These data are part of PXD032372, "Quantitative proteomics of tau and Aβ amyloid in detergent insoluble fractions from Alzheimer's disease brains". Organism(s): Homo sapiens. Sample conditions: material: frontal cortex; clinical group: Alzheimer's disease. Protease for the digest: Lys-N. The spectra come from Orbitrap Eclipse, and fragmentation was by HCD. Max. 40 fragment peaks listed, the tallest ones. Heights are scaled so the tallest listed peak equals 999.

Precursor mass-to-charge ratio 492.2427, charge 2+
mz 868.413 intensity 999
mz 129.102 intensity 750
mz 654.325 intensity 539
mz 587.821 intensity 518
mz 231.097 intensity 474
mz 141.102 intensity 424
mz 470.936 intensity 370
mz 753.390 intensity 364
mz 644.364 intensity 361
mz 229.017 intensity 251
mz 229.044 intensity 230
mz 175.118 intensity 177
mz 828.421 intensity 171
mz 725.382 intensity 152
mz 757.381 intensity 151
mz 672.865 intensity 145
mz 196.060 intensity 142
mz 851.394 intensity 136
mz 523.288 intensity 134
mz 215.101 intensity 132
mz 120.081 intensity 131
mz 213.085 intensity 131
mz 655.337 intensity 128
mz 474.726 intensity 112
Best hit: KGQGPGEVDP
Match confidence: 0.90
Molecular formula: C41H66N12O16
Calculated monoisotopic mass: 982.4720 Da
Protein: NADH dehydrogenase [ubiquinone] 1 beta subcomplex subunit 7 (NDUFB7, P17568)
Neutral mass: 982.471 Da
Residues the ladder does not order: K1-E7
What each peak is: 868.413: b9, 654.325: b7, 231.097: y2, 753.390: b8, 851.394: b9-NH3, 213.085: y2-H2O